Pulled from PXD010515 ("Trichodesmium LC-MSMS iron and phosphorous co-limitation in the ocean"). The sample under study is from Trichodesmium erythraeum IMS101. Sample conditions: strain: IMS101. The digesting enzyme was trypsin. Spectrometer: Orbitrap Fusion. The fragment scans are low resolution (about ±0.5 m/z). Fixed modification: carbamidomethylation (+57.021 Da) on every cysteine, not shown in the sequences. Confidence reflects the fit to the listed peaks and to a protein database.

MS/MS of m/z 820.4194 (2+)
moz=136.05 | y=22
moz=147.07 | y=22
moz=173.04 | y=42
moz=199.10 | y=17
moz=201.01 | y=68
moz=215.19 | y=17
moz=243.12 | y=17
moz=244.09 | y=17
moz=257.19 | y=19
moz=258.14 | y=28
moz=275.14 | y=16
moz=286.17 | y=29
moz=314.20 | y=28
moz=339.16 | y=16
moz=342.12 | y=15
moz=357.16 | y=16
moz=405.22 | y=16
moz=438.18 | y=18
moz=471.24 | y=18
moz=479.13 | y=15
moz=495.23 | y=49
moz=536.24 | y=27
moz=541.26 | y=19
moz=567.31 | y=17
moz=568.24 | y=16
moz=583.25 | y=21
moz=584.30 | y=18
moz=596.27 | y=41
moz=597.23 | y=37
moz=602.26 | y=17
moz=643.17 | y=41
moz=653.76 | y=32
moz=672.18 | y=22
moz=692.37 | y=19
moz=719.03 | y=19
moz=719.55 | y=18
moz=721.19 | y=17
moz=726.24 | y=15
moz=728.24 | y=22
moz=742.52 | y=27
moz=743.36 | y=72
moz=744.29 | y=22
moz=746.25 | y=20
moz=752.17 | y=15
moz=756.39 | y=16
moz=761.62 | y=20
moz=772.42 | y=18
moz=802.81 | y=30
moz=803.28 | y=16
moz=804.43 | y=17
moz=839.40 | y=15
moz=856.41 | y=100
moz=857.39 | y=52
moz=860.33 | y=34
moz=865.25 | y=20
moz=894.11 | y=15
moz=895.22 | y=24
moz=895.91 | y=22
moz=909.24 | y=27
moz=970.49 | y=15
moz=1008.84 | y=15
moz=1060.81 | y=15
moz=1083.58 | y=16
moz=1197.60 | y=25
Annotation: imm(Y) (136.05); y1 (147.07); a2 (173.04); b2 (201.01); y2-H2O (257.19); y2-NH3 (258.14); y2 (275.14); a3 (286.17); b3 (314.20); y3 (438.18); y4 (495.23); y5 (596.27); y6 (743.36); y6 13C (744.29); a7 (756.39); y7-NH3 (839.40); y7 (856.41); y7 13C (857.39); y9 (1083.58); y10 (1197.60)
Shortlist:
#1 AELENNIIFTGYQK (very strong, 99%)
Formula: C74H114N18O24 | Precursor error: -0.7 ppm | Bond coverage: 11 of 13 | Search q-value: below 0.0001 | From protein: Glycosyl transferase, family 2 (Tery_3238, Q10ZH1) | Protein's organism: Trichodesmium erythraeum | Measured neutral mass: 1638.824 Da | Order not shown by the fragments: A1-E2, N6-I7